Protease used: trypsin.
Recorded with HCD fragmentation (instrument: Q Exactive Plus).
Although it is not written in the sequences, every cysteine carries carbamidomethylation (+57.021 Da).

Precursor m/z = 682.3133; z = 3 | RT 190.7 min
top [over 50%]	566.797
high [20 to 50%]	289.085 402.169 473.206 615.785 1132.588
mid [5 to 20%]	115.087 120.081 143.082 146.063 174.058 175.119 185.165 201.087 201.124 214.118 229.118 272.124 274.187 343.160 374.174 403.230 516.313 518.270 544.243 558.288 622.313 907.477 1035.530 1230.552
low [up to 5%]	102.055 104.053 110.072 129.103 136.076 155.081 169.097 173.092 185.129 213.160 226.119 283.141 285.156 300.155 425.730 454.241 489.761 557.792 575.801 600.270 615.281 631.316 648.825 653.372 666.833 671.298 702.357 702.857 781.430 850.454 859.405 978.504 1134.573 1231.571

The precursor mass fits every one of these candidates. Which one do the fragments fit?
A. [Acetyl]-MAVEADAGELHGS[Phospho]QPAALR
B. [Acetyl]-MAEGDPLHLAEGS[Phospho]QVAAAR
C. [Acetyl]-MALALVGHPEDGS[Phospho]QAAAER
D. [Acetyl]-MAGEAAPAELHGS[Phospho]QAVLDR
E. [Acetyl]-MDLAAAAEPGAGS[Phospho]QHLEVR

[Acetyl]-MDLAAAAEPGAGS[Phospho]QHLEVR (E). The b and y ions that match come to 4 for A, 2 for B, 2 for C, 3 for D and 14 for E.

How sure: 99%
Peak assignments: 175.119 is y1 | 274.187 is y2 | 403.230 is y3 | 516.313 is y4 | 653.372 is y5 | 781.430 is y6 | 1230.552 is y11 | 615.785 is y11^2 | 174.058 is b1 | 289.085 is b2 | 402.169 is b3 | 473.206 is b4 | 544.243 is b5 | 615.281 is b6 | 850.454 is y7-H3PO4 | 425.730 is y7-H3PO4^2 | 907.477 is y8-H3PO4 | 454.241 is y8-H3PO4^2 | 978.504 is y9-H3PO4 | 489.761 is y9-H3PO4^2 | 1035.530 is y10-H3PO4 | 518.270 is y10-H3PO4^2 | 1132.588 is y11-H3PO4 | 566.797 is y11-H3PO4^2 | 631.316 is y12-H3PO4^2 | 671.298 is y12-H2O^2 | 666.833 is y13-H3PO4^2 | 702.357 is y14-H3PO4^2 | 146.063 is a1 | 374.174 is a3 | 115.087 is int. AA-CO | 143.082 is int. AA | 155.081 is int. PG | 173.092 is int. AE-CO | 185.129 is int. LA | 201.087 is int. AE | 201.124 is int. DL-CO | 214.118 is int. AAA | 226.119 is int. PGA | 229.118 is int. DL | 272.124 is int. AAE | 283.141 is int. PGAG | 285.156 is int. AAAA | 300.155 is int. DLA | 343.160 is int. AAAE | 102.055 is E immonium | 104.053 is M immonium | 110.072 is H immonium | 702.857 is y14-H3PO4^2+i